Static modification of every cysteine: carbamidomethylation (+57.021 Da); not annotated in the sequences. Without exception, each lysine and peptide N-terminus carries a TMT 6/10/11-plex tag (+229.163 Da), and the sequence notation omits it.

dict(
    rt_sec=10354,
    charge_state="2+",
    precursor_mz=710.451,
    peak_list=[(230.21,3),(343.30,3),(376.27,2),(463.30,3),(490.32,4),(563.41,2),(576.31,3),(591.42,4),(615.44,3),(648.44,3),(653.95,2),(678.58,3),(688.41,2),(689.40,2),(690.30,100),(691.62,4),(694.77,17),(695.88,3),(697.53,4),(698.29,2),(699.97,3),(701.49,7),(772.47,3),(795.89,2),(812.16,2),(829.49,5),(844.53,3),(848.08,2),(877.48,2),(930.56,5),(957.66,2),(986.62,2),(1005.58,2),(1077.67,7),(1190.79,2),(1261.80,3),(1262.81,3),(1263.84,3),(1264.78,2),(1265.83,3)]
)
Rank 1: LFTGPVLSK
Posterior probability: 0.99
Modified residues: only the fixed ones
Molecular formula: C62[13C]8H116N12[15N]2O16
Explained intensity: 24%
Backbone bonds with an ion: 7 of 8
From protein: Fumarylacetoacetase (Fah, P25093)
Specificity: one end was not made by the enzyme
Order not fixed by the main ion series: P5-V6
Peaks accounted for: y1 = 376.27; y2 = 463.30; y3 = 576.31; y5 = 772.47; y6 = 829.49; y7 = 930.56; y8 = 1077.67; b1 = 343.30; b2 = 490.32; b3 = 591.42; b4 = 648.44; b6 = 844.53; b7 = 957.66; a3 = 563.41; precursor-H2O++ = 701.49

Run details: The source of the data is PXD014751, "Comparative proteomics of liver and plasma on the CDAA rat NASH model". Sample origin: Rattus norvegicus. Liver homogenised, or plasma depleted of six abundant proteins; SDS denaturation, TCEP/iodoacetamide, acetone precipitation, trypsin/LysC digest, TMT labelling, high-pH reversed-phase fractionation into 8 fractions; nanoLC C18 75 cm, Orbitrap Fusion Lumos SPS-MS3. Sample conditions: strain: Han Wistar (RjHan:WI); time: 12 weeks on diet; diet: CDAA and CSAA animals mixed in one TMT plex. The protease here was trypsin. Acquisition details: instrument Orbitrap Fusion Lumos, fragmentation CID. MS2 resolution: low (0.5 m/z tolerance).